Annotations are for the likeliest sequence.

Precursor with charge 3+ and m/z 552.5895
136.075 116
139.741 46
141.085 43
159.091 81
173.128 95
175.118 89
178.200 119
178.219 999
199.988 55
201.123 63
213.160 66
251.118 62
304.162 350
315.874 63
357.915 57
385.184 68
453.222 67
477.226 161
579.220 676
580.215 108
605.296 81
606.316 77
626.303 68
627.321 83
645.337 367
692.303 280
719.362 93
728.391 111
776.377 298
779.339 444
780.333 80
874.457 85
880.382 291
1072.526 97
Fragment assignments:
- y1 +R, 175.12
- y2 +E, 304.16
- y4 +C(+57.02)D, 579.22
- y5 +I, 692.30
- y6 +S, 779.34
- y7 +T, 880.38
- b5, 645.34
- b6 +M, 776.38
- b5-H2O, 627.32
- SI-CO internal, 173.13
- SI internal, 201.12
Putative peptide: K(+114.04)PASFMTSIC(+57.02)DER (firm)
Theoretical neutral mass: 1654.7443 Da
Cleavages seen: 7 of 12
Protein's organism: Homo sapiens
Measured neutral mass: 1654.747 Da

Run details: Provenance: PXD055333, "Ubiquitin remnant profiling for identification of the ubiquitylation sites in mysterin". Taxon: Homo sapiens. Sample conditions: strain: HEK293T; material: cells; genotype: mysterin RING finger mutant (H4014N) overexpression; extract: K-ε-GG ubiquitin remnant peptide enrichment. The digest was prepared with trypsin. Instrument and fragmentation method: Orbitrap Fusion Lumos, HCD.